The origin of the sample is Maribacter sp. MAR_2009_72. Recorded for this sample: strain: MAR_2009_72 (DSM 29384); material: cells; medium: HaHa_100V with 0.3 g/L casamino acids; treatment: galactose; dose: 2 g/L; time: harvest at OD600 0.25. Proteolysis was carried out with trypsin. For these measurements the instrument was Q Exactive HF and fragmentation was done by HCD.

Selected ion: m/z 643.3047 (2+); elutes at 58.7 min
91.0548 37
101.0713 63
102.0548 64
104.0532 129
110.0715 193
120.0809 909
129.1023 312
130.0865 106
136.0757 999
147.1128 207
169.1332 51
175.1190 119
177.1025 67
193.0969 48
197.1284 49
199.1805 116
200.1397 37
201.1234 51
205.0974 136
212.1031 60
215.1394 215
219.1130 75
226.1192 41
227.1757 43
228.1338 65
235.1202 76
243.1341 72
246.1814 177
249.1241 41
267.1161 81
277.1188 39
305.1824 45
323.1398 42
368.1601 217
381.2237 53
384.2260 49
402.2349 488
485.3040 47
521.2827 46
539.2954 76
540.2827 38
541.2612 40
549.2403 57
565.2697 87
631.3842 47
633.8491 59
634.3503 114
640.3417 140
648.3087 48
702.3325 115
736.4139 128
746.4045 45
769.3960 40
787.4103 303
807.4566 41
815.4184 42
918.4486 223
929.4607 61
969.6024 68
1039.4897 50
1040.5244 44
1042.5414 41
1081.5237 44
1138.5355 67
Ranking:
* FGYMFTHPGTK | high, 99%
PTMs: none
Molecular formula: C61H84N14O15S
Precursor error: -1.0 ppm
Matched intensity: 64%
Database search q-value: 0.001
Source protein: 1,4-alpha-glucan branching enzyme GlgB (glgB, A0A223V7P2)
Peptide ends: one end was not made by the enzyme
Residues whose order the peaks leave open: G9-T10
Annotation:
91.0548 37 unknown
101.0713 63 unknown
102.0548 64 unknown
104.0532 129 imm. M
110.0715 193 imm. H
120.0809 909 imm. F
129.1023 312 y1-H2O+
130.0865 106 y1-NH3+
136.0757 999 imm. Y
147.1128 207 y1+
169.1332 51 unknown
175.1190 119 unknown
177.1025 67 a2+
193.0969 48 unknown
197.1284 49 unknown
199.1805 116 unknown
200.1397 37 unknown
201.1234 51 unknown
205.0974 136 b2+
212.1031 60 unknown
215.1394 215 unknown
219.1130 75 unknown
226.1192 41 unknown
227.1757 43 unknown
228.1338 65 unknown
235.1202 76 int(HP)
243.1341 72 unknown
246.1814 177 unknown
249.1241 41 int(FT)
267.1161 81 unknown
277.1188 39 unknown
305.1824 45 y3+
323.1398 42 unknown
368.1601 217 b3+
381.2237 53 unknown
384.2260 49 y4-H2O+
402.2349 488 y4+
485.3040 47 unknown
521.2827 46 y5-H2O+
539.2954 76 y5+
540.2827 38 unknown
541.2612 40 y9++
549.2403 57 unknown
565.2697 87 unknown
631.3842 47 unknown
633.8491 59 unknown
634.3503 114 unknown
640.3417 140 y6+
648.3087 48 unknown
702.3325 115 unknown
736.4139 128 unknown
746.4045 45 unknown
769.3960 40 y7-H2O+
787.4103 303 y7+
807.4566 41 unknown
815.4184 42 unknown
918.4486 223 y8+
929.4607 61 unknown
969.6024 68 unknown
1039.4897 50 unknown
1040.5244 44 unknown
1042.5414 41 unknown
1081.5237 44 y9+
1138.5355 67 y10+